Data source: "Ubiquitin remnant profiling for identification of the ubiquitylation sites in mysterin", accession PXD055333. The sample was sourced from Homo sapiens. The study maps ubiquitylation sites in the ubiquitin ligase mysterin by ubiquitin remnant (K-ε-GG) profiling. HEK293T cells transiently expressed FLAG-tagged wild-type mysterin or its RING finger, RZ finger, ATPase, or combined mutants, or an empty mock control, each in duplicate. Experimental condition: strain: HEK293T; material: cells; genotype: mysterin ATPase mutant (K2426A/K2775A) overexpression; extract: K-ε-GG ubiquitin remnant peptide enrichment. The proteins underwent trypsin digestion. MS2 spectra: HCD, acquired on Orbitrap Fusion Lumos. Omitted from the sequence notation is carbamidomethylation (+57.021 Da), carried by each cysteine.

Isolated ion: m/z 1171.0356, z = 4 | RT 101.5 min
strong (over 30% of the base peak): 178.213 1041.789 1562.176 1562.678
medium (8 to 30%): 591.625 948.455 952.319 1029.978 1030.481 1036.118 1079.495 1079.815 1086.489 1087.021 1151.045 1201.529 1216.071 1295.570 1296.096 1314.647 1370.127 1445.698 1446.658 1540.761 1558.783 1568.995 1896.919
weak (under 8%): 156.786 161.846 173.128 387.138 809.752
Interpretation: SLSDIK[GG]GAADEIMLPCEFCEELYPEELLIDHQTSCNPSR 60%
Measured neutral mass: 4680.113 Da
Assignments: 173.13: a2 | 948.46: y16++ | 1029.98: y17++ | 1041.79: y25+++ | 1079.50: y26+++ | 1086.49: y9 | 1151.05: y19++ | 1295.57: y21++ | 1314.65: b12 | 1445.70: b13 | 1540.76: y13 | 1558.78: b14 | 1562.18: y25++ | 1562.68: b26-NH3++